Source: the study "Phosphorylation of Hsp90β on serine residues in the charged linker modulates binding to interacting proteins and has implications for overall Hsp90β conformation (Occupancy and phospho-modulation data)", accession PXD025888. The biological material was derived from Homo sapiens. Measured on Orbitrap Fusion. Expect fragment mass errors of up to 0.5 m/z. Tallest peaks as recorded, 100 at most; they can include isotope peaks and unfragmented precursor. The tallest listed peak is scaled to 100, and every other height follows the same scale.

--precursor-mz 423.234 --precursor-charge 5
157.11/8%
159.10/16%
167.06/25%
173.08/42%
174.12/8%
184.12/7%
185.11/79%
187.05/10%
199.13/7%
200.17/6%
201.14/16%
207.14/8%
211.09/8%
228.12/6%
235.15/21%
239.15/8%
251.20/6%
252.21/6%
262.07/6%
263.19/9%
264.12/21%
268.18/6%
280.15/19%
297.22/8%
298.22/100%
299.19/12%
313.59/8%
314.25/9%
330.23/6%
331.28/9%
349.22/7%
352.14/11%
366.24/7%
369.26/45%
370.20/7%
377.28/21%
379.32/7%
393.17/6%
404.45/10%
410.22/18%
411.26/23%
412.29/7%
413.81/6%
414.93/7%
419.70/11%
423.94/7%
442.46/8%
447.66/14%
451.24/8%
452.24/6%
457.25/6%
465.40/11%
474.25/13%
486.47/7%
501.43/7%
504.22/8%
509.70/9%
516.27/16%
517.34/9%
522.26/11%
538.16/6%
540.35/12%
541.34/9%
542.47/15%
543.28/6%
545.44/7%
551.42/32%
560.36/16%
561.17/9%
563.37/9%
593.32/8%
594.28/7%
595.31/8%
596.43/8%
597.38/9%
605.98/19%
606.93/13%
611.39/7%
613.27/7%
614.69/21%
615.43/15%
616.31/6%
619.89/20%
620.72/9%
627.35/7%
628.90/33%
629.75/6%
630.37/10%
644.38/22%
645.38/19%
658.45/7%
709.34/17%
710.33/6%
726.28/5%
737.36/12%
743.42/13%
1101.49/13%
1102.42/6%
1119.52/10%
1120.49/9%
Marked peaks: 185.11 = y1 | 298.22 = y2 | 369.26 = y3 | 516.27 = y4 | 630.37 = y5 | 743.42 = y6 | 264.12 = b2 | 377.28 = b3 | 595.31 = b5 | 709.34 = b6 | 474.25 = b8^2+ | 509.70 = b9^2+ | 1119.52 = b10 | 560.36 = b10^2+ | 628.90 = b11^2+ | 167.06 = y1-H2O | 280.15 = y2-H2O | 613.27 = y5-NH3 | 1101.49 = b10-H2O | 551.42 = b10-H2O^2+ | 619.89 = b11-H2O^2+ | 349.22 = a3 | 370.20 = y3 13C | 710.33 = b6 13C | 1102.42 = b10-H2O 13C | 1120.49 = b10 13C
Ranking:
- R(+10)PIMSNHTATHILNFALR(+10) (99%)
Mods: a heavy SILAC label on R1 and a heavy SILAC label on R18 | Bond coverage: 14 of 17 | Source protein: Alanine--tRNA ligase, cytoplasmic (AARS1, P49588) | Residues: 599-616 | Precursor neutral mass: 2111.134 Da